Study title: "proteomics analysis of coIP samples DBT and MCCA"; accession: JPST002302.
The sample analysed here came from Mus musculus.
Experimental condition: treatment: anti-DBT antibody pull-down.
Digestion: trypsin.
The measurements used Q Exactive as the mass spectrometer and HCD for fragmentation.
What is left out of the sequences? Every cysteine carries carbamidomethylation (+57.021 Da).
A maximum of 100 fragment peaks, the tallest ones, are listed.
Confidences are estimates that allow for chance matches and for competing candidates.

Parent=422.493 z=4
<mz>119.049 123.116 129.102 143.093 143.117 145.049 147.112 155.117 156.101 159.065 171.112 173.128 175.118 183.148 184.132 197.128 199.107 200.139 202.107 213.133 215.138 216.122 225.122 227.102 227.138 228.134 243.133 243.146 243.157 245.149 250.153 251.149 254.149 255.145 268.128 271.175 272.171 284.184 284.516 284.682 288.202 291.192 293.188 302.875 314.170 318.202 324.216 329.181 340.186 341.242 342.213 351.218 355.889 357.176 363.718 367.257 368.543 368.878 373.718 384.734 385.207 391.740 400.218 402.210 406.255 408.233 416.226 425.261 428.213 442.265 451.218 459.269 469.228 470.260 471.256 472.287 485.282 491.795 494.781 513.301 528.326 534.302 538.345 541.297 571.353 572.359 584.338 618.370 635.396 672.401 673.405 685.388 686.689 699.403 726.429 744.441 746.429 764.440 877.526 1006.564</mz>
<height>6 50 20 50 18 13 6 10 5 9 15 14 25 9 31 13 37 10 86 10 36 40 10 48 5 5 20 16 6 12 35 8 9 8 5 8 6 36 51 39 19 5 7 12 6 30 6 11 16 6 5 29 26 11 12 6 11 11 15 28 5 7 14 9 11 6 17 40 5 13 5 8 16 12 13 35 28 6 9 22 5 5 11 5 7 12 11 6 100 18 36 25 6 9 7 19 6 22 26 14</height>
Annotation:
| m/z | ion |
|---|---|
| 175.12 | y1 |
| 288.20 | y2 |
| 425.26 | y3 |
| 213.13 | y3^2+ |
| 538.35 | y4 |
| 635.40 | y5 |
| 318.20 | y5^2+ |
| 764.44 | y6 |
| 877.53 | y7 |
| 1006.56 | y8 |
| 368.54 | y9^3+ |
| 200.14 | b2 |
| 329.18 | b3 |
| 442.27 | b4 |
| 513.30 | b5 |
| 584.34 | b6 |
| 271.18 | y2-NH3 |
| 408.23 | y3-NH3 |
| 618.37 | y5-NH3 |
| 746.43 | y6-H2O |
| 373.72 | y6-H2O^2+ |
| 494.78 | y8-H2O^2+ |
| 314.17 | internal EIA |
| 340.19 | internal PEL |
| 385.21 | internal EIAA |
| 469.23 | internal PELE |
| 368.88 | y9^3+ iso1 |
Best hit: AKEIAAPELEPLHLR 99%
Modifications: none
Formula: C76H127N21O22
Theoretical neutral mass: 1685.9465 Da
Matched intensity: 27%
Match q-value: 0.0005
Neutral mass: 1685.943 Da
Residues whose order the peaks leave open: A1-K2